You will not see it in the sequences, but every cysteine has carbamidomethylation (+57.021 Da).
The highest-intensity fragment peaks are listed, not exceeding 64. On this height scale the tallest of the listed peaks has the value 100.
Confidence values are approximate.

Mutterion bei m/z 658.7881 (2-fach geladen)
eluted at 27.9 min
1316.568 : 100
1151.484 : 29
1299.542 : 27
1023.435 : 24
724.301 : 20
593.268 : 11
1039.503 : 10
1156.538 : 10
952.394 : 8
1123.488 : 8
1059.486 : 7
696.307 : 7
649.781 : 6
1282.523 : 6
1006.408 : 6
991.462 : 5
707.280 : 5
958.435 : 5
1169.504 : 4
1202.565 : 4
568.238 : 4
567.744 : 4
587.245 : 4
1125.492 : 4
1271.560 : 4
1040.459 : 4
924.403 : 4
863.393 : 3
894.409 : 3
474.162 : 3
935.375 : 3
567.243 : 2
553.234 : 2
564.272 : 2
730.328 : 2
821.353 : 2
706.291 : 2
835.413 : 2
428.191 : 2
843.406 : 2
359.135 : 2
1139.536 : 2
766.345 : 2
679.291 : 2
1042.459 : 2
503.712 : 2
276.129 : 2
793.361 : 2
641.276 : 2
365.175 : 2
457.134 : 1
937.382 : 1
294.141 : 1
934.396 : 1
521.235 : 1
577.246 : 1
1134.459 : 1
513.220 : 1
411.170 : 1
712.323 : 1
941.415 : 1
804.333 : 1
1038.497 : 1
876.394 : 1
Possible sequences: {"CPTDLHPMAQF": 0.99}
Modified residues: only the fixed ones
Chemical formula: C57H85N15O17S2
Precursor mass error: -5.5 ppm
Organism: Periconia digitata
Order taken from the database: none
Fragment assignments: 276.129 -> y2-H2O+, 294.141 -> y2+, 359.135 -> b3+, 365.175 -> y3+, 428.191 -> int. PMAQ, 474.162 -> b4+, 521.235 -> y9-H2O++, 564.272 -> int. PTDLH, 567.243 -> b10-H2O++, 587.245 -> b5+, 593.268 -> y5+, 649.781 -> precursor-H2O++, 696.307 -> a6+, 706.291 -> b6-H2O+, 724.301 -> b6+, 730.328 -> y6+, 793.361 -> a7+, 821.353 -> b7+, 843.406 -> y7+, 924.403 -> a8+, 934.396 -> b8-H2O+, 941.415 -> y8-NH3+, 952.394 -> b8+, 958.435 -> y8+, 1023.435 -> b9+, 1042.459 -> y9-NH3+, 1059.486 -> y9+, 1123.488 -> a10+, 1134.459 -> b10-NH3+, 1151.484 -> b10+, 1156.538 -> y10+, 1316.568 -> precursor+

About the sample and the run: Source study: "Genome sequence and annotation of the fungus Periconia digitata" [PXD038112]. The sample material stems from Periconia digitata. Experimental condition: strain: Y3 (CNCM I-4278); material: mycelium. Proteolysis was carried out with trypsin. Analysis was carried out on timsTOF Pro.